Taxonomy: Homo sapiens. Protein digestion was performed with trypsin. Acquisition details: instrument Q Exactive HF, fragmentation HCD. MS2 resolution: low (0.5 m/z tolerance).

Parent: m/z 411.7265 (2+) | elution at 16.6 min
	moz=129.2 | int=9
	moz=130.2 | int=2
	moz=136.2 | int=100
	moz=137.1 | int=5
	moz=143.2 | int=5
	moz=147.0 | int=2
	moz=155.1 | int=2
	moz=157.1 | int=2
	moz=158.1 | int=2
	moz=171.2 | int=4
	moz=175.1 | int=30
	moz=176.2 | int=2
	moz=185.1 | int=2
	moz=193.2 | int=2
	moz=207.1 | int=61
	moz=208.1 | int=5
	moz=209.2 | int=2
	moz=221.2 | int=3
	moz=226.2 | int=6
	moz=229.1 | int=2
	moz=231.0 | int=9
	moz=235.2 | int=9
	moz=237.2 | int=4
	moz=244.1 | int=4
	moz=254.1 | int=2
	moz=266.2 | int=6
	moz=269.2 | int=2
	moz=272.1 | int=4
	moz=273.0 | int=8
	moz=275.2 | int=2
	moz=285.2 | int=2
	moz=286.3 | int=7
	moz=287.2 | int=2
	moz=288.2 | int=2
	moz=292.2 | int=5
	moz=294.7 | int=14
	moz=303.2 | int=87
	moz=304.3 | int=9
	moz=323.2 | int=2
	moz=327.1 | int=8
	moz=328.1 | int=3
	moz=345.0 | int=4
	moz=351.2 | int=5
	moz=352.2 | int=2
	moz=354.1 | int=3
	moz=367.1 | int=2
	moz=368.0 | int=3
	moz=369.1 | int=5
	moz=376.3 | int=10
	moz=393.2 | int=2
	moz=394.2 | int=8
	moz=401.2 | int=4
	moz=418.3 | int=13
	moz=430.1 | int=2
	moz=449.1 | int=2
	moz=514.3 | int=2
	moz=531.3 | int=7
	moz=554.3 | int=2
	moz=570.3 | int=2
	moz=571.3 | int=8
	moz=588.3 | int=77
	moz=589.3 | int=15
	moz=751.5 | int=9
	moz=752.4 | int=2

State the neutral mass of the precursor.
In daltons, 821.438, from (m/z − 1.00728) × 2.

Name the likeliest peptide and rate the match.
{"AYGLDKR": "99%"}

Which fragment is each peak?
imm. Y = 136.2 | y1-H2O = 157.1 | y1-NH3 = 158.1 | y1 = 175.1 | a2 = 207.1 | b2 = 235.2 | y2-H2O = 285.2 | b3 = 292.2 | y5(2+) = 294.7 | y2 = 303.2 | y6(2+) = 376.3 | y3 = 418.3 | y4-NH3 = 514.3 | y4 = 531.3 | y5-H2O = 570.3 | y5 = 588.3 | y5 13C = 589.3 | y6 = 751.5 | y6 13C = 752.4